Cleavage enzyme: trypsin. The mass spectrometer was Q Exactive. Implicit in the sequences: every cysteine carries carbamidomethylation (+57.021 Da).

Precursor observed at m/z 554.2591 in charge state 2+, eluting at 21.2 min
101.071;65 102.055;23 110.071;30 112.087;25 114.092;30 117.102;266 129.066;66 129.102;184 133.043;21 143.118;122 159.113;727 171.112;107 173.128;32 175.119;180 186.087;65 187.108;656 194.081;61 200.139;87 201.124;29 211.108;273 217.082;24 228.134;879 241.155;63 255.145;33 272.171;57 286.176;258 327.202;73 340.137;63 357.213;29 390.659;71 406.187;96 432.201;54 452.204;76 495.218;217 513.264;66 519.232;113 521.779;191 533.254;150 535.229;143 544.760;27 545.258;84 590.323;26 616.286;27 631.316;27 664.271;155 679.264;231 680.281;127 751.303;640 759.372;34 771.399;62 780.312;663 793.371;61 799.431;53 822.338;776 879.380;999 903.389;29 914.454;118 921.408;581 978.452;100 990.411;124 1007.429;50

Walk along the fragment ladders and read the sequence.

In neutral form, the 2+ precursor at m/z 554.2591 has a mass of 1106.504 Da.

y-ion ladder, read starting at the C-terminus, from H2O plus a proton (19.018):
y1 175.119: +156.101 = R
y3 406.187: +231.068 = possibly A + C(+57.02) (order not shown)
y4 535.229: +129.042 = E
y5 664.271: +129.042 = E
y6 751.303: +87.032 = S
y7 822.338: +71.035 = A
y8 921.408: +99.070 = V
From the last y ion to the whole peptide (MH+): 186.10 = possibly S + V (order not shown)

b fragments, read from the N-terminus, starting with one proton (1.007):
b2 187.108: +186.101 = possibly S + V (order not shown)
b3 286.176: +99.068 = V
b4 357.213: +71.037 = A

So far the sequence reads <186.101>VASEE<231.068>R, with masses in place of the unread parts.

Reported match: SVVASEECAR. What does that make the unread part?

186.101 Da is SV, whose residues add up to 186.100.
231.068 Da is C(+57.02)A, whose residues add up to 231.068.
Total: 1106.503 Da calculated, 1106.504 Da from the precursor.

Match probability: 0.99
Explained peaks: 175.119 (y1); 406.187 (y3); 535.229 (y4); 664.271 (y5); 751.303 (y6); 822.338 (y7); 921.408 (y8); 187.108 (b2); 286.176 (b3); 357.213 (b4); 452.204 (y8-H2O 2+); 159.113 (a2); 545.258 (precursor-H2O 2+); 143.118 (internal VA-CO); 171.112 (internal VA); 217.082 (internal SE); 102.055 (imm E); 112.087 (imm R-NH3); 133.043 (imm C(cam))
Probably co-isolated: VQVTCSCPR (2+, m/z 553.76): 228.134 (b2); 272.171 (y2); 327.202 (b3); 432.201 (y3); 519.232 (y4); 679.264 (y5); 780.312 (y6); 879.380 (y7)